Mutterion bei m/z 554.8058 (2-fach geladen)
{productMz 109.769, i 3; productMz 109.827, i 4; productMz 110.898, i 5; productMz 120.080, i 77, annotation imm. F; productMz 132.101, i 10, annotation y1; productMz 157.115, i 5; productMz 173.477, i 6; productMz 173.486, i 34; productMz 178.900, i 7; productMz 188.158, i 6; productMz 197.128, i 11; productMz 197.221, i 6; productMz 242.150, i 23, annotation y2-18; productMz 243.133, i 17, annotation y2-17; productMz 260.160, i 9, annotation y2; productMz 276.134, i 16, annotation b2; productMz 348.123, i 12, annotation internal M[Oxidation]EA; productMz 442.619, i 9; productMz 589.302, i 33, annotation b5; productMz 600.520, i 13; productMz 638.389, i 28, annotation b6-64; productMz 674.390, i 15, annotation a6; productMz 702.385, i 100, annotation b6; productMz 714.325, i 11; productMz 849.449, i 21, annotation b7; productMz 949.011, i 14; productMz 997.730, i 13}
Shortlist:
* KM[Oxidation]EALLFQL - strong
* MVVTSAIFQL - very weak
Molecular formula: C51H85N11O14S; Calculated mass: 1107.5998 Da; Error: -2.5 ppm; Species: Homo sapiens; Neutral mass: 1107.597 Da; Residues the ladder does not order: K1-M2, E3-L5

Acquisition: This one is from Homo sapiens. Measurement was carried out with no protease digestion. Mass spectrometer used: Orbitrap Fusion.